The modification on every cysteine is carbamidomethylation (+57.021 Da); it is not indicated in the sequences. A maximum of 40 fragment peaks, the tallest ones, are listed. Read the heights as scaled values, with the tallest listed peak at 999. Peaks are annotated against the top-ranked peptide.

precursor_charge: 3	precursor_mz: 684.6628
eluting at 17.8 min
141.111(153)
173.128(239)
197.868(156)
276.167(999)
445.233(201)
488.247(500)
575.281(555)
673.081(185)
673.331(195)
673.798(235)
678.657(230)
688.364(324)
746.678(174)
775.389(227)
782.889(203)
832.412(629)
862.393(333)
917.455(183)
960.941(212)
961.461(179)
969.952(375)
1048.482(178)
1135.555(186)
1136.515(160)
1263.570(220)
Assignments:
- y2, 276.167
- y8, 832.412
- y5, 575.281
- y4, 488.247
- y19(2+), 969.952
- y17(2+), 862.393
- y6, 688.364
- a2, 173.128
- b14-H2O(2+), 673.798
- p-H2O(3+), 678.657
- y7, 775.389
- y13, 1263.570
- y19-H2O(2+), 960.941
- b9, 917.455
- y9, 961.461
- y10, 1048.482
Candidate sequences:
1) LSQSVHHGASSEGSLSPDTR, high
Mods: none | Chemical formula: C83H134N28O33 | Theoretical neutral mass: 2050.9668 Da | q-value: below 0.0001 | Protein match: Actin-binding protein WASF3 (Wasf3, Q8VHI6) | Location: 220-239 | Measured neutral mass: 2050.967 Da

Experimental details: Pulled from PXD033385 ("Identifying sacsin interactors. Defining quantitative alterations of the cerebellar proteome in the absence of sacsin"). Species listed for the study: Homo sapiens and Mus musculus. The sample: strain: C57BL/6; material: cerebellum; genotype: wild type; extract: whole tissue lysate (8 M urea); method: Orbitrap Exploris 480. Protein cleavage by trypsin. Peptide fragmentation: HCD.